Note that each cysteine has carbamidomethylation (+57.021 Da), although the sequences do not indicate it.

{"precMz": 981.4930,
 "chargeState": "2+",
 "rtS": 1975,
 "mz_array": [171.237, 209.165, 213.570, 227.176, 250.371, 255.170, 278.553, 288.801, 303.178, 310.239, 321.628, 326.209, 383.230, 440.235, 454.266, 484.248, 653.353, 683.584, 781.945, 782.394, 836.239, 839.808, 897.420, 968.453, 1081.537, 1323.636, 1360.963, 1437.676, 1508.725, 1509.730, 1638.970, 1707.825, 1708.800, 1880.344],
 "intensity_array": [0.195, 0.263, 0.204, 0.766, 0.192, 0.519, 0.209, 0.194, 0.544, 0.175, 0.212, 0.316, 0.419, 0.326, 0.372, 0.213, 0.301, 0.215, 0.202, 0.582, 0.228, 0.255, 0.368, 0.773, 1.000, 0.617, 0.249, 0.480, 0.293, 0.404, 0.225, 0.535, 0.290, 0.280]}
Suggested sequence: [Acetyl]-VIAGAANNQLADENVHGAR
Confidence in the match: 85%
Modifications: acetylation on the N-terminus
Molecular formula: C81H132N28O29
Monoisotopic mass: 1960.9715 Da
Error: -0.0 ppm
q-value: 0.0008
Protein's organism: Flavobacterium johnsoniae
Precursor neutral mass: 1960.971 Da
Peak labels: 227.176: a2, 255.170: b2, 303.178: y3, 326.209: b3, 383.230: b4, 440.235: y4, 454.266: b5, 653.353: y6, 782.394: y7, 897.420: y8, 968.453: y9, 1081.537: y10, 1323.636: y12, 1437.676: y13, 1508.725: y14, 1509.730: y14 M+1, 1707.825: y17

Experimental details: The material is from Flavobacterium johnsoniae UW101. Sample details: strain: UW101; extract: SDS-PAGE gel bands, trypsin digest. Enzyme used for proteolysis: trypsin. Instrument: Orbitrap Fusion Lumos.